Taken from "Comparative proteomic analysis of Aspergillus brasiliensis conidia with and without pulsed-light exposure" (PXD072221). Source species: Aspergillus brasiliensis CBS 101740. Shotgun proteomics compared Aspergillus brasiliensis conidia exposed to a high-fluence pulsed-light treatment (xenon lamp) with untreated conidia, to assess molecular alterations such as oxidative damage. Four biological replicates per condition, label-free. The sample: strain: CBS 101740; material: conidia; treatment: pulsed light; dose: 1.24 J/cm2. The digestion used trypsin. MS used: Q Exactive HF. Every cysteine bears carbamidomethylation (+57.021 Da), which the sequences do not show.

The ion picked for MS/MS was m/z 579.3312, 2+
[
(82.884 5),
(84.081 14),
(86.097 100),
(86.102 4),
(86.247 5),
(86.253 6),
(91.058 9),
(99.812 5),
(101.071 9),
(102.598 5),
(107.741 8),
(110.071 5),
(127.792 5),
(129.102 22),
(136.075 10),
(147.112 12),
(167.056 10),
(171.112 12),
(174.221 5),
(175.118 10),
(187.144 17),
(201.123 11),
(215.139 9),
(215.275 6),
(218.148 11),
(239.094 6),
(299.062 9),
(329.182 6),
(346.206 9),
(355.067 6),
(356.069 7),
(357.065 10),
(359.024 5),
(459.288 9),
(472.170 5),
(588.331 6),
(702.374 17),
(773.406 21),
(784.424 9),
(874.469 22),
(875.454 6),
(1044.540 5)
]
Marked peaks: 147.112: y(1) | 218.148: y(2) | 346.206: y(3) | 459.288: y(4) | 588.331: y(5) | 702.374: y(6) | 773.406: y(7) | 874.469: y(8) | 171.112: b(2) | 129.102: y(1)-H2O | 201.123: y(2)-NH3 | 329.182: y(3)-NH3 | 187.144: int LT-CO | 215.139: int LT | 84.081: imm K-NH3 | 86.097: imm L/I | 101.071: imm Q
Match: LGLTANEIQAK 0.99
Modified residues: none; Chemical formula: C50H88N14O17; Monoisotopic mass: 1156.6452 Da; Error: +2.3 ppm; Matched intensity: 65%; Bond coverage: 9 of 10; Protein match: Nephrocystin 3-like N-terminal domain-containing protein (ASPBRDRAFT_162737, A0A1L9U5M6); Location: 37-47; Protein's organism: Aspergillus brasiliensis; Precursor neutral mass: 1156.648 Da; Order taken from the database: L1-G2